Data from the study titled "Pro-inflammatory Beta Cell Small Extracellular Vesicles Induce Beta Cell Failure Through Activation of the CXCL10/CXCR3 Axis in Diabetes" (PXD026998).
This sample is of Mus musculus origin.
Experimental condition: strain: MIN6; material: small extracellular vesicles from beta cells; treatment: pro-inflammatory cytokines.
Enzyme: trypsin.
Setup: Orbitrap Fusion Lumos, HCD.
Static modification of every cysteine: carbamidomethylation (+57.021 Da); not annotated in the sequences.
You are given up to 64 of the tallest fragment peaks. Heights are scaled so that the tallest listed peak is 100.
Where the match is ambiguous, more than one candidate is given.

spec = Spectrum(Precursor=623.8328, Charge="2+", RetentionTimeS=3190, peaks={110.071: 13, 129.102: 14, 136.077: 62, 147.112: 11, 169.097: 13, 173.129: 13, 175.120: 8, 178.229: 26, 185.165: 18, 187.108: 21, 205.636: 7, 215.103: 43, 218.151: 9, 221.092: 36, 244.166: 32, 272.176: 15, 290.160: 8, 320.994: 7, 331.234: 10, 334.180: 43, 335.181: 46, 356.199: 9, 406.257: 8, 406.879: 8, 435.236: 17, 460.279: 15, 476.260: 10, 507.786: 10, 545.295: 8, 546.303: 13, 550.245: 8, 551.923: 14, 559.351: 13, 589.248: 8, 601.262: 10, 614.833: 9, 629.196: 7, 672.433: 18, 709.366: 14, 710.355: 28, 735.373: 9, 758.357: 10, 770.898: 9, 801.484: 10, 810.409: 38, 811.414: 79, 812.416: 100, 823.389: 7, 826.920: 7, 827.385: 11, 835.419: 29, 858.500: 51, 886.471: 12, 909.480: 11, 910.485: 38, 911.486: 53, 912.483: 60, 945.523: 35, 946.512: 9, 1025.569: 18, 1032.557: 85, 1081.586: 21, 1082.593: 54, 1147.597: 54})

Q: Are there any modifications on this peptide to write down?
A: No, none to report.

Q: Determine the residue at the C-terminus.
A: It is lysine (K).

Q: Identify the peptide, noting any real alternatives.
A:
- VDSSGEIVELAK [99%]

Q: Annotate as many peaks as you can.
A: 129.102 -> y1-H2O, 147.112 -> y1, 187.108 -> a2, 215.103 -> b2, 218.151 -> y2, 331.234 -> y3, 460.279 -> y4, 507.786 -> y10-H2O++, 559.351 -> y5, 614.833 -> p-H2O++, 672.433 -> y6, 801.484 -> y7, 858.500 -> y8, 945.523 -> y9, 1032.557 -> y10, 1147.597 -> y11

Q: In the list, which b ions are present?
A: b2.

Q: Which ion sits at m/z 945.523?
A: That peak, m/z 945.523, is y9: the last 9 residues (SGEIVELAK), charge 1+.

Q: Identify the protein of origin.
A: MYG1 exonuclease (Myg1, Q9JK81), residues 255 to 266.

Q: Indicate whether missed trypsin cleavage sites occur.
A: None.